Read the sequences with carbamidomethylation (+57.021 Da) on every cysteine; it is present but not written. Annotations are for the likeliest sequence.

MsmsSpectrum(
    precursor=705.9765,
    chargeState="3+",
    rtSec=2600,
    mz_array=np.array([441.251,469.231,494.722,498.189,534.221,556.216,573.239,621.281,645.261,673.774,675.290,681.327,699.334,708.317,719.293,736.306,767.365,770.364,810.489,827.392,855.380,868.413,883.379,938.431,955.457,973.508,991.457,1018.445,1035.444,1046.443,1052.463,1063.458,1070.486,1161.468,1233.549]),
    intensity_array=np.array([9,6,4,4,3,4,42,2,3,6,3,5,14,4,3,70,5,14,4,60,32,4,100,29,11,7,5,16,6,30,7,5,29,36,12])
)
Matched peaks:
y3 +FFK: 441.251
y5 +EE: 699.334
y6 +A: 770.364
y7 +G: 827.392
y8 +Q: 955.457
y9 +D: 1070.486
y10 +Y: 1233.549
b4: 573.239
b5 +Y: 736.306
b6 +F: 883.379
b7 +Y: 1046.443
b8 +D: 1161.468
b9 2+ +Q: 645.261
b10 2+ +G: 673.774
y5-H2O: 681.327
y8-NH3: 938.431
y8-H2O 2+: 469.231
y9-H2O: 1052.463
b4-NH3: 556.216
a6: 855.380
a7: 1018.445
internal-RWDY: 621.281
Peptide call: DRWDYFYDQGAEEFFK (confidence 99%)
PTMs: none
Molecular formula: C100H126N22O30
Calculated monoisotopic mass: 2114.9010 Da
Intensity explained: 91%
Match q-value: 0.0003
Residues the ladder does not order: D1-D4, F14-K16

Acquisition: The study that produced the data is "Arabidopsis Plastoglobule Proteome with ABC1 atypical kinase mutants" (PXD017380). organism=Arabidopsis thaliana. Recorded for this sample: strain: Col-0; time: 2.5 weeks growth; medium: soil, 16 hour photoperiod. Peptides were generated by digestion with trypsin. Note that the instrument was Q Exactive.